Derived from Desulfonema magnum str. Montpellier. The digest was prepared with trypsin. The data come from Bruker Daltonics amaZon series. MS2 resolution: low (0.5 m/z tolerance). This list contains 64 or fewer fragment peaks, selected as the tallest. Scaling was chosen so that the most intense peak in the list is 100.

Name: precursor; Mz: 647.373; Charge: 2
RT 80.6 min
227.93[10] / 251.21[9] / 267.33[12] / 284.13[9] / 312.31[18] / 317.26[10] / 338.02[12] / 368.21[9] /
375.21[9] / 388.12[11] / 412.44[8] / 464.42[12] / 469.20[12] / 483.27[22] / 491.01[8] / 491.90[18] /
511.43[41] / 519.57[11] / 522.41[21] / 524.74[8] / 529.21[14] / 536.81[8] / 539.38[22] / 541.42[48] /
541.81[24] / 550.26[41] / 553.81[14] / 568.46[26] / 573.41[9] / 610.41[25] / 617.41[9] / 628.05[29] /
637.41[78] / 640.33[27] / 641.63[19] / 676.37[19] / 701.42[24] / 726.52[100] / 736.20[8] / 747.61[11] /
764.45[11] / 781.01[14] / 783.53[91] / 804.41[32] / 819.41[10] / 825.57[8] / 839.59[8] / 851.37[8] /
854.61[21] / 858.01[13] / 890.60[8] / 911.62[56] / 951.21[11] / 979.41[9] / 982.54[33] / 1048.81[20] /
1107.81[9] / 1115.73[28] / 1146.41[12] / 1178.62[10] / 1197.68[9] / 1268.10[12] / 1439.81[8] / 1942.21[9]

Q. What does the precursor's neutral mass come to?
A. With 1.00728 as the proton mass, (m/z − 1.00728) × 2 = 1292.731 Da.

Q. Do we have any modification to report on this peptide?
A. No reportable modification.

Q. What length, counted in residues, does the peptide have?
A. Number of residues: 15.

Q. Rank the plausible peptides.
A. VLVAGAGPAGLAAAR
Posterior probability: 99%

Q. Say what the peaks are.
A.
312.31	b3
317.26	y3
412.44	a5
491.90	y12(2+)
511.43	b6
541.42	y13(2+) or y6-NH3
568.46	b7
726.52	y8
783.53	y9
854.61	y10
911.62	y11
982.54	y12
1048.81	b13